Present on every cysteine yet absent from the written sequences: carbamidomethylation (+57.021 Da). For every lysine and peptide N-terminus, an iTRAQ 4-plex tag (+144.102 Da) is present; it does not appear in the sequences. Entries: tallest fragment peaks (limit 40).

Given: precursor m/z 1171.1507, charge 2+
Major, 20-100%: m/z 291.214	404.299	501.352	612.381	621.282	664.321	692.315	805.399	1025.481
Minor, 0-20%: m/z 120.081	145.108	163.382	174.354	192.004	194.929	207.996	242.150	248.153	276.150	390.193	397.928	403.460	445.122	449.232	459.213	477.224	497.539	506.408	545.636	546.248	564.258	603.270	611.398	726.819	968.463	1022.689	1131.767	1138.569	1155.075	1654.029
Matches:
1. MGGSSGALYGLFLTAAAQPLK: high
Mods: only the fixed ones | Error: +4.8 ppm | Explained intensity: 85% | Protein match: Triokinase/FMN cyclase (Tkfc, Q8VC30) | Location: 443-463 | Organism: Mus musculus
Annotated peaks:
120.081	imm(F)
145.108	cleaved tag
242.150	internal GAL
248.153	a1
276.150	b1
291.214	y1
390.193	b3
404.299	y2
449.232	a4
459.213	b4-H2O
477.224	b4
501.352	y3
546.248	b5-H2O
564.258	b5
603.270	b6-H2O
611.398	y4-H2O
612.381	y4-NH3
621.282	b6
664.321	a7
692.315	b7
805.399	b8
968.463	b9
1025.481	b10
1138.569	b11

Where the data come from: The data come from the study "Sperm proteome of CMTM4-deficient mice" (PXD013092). Source species: Mus musculus. The sample: material: sperm; itraq mix: Cmtm4 knockout and wild type. For digestion, trypsin was used. Acquisition was done on Q Exactive.